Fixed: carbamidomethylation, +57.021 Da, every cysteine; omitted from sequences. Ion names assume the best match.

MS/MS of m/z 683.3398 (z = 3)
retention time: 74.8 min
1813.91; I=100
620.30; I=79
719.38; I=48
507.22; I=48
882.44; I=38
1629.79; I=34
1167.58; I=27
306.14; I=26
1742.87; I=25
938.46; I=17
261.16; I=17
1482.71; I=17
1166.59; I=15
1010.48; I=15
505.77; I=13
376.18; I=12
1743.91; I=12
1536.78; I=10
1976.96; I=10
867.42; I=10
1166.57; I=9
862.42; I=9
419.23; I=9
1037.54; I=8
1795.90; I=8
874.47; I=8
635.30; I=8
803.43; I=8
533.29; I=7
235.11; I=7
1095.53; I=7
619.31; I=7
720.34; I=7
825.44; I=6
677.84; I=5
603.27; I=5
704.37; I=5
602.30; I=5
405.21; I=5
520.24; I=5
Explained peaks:
| m/z | ion |
|---|---|
| 261.16 | y2 +NK |
| 376.18 | y3 +D |
| 507.22 | y4 +M |
| 620.30 | y5 +I |
| 719.38 | y6 +V |
| 882.44 | y7 +Y |
| 1482.71 | y12 |
| 1629.79 | y13 +F |
| 1742.87 | y14 +L |
| 1813.91 | y15 +A |
| 1976.96 | y16 +Y |
| 235.11 | b2 +AY |
| 306.14 | b3 +A |
| 419.23 | b4 +L |
| 938.46 | b8 |
| 1037.54 | b9 +V |
| 1166.57 | b10 +E |
| 602.30 | y5-H2O |
| 603.27 | y5-NH3 |
| 1795.90 | y15-H2O |
| 520.24 | int(FEKD) |
ID: AYALFEKDVEYVIMDNK
Conf.: high
Alternatives: -
Modifications: none
Monoisotopic mass: 2046.9972 Da
Precursor error: +0.2 ppm
Backbone bonds with an ion: 13 of 16
Protein match: Protein translocase subunit SecA (secA, A0A1M5JL05)
Protein positions: 496-512
Protein's organism: Flavobacterium johnsoniae
Neutral mass: 2046.998 Da
Order taken from the database: E6-D8, N16-K17

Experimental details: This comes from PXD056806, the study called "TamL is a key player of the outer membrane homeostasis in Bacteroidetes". Derived from Flavobacterium johnsoniae. The sample: medium: CYE medium. The digestion used trypsin. Source instrument: timsTOF Pro.